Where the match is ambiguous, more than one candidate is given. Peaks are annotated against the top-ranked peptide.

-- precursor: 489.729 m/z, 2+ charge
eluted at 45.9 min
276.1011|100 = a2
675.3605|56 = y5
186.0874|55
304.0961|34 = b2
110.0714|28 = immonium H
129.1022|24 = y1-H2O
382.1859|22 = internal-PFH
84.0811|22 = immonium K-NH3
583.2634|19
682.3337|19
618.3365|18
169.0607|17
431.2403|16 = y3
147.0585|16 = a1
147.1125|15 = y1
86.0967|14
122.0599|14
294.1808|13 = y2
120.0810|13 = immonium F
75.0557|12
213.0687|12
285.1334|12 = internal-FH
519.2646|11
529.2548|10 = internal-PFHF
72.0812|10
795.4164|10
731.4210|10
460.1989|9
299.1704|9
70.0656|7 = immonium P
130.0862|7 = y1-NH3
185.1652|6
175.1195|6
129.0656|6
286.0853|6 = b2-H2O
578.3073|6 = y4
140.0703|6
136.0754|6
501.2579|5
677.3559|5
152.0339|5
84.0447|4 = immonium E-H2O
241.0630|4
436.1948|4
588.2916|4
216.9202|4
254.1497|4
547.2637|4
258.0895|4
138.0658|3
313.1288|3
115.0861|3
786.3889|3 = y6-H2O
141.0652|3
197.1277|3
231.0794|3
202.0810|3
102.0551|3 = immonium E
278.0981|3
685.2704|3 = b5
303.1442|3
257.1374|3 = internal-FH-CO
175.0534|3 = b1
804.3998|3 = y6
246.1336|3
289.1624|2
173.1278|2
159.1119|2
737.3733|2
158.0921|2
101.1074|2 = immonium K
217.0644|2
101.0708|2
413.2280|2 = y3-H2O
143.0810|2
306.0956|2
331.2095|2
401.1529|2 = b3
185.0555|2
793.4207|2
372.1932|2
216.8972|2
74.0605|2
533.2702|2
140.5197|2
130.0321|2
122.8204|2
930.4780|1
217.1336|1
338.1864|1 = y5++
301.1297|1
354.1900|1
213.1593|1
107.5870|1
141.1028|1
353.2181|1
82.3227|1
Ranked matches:
1) (+43.01)-MEPFHFK (more likely than not)

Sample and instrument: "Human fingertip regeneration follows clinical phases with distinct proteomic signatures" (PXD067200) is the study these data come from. The specimen is from Homo sapiens. Experimental condition: material: wound fluid; clinical group: fingertip amputation wound; treatment: silicone finger cap. The proteins underwent trypsin digestion. The spectra were recorded on Q Exactive HF.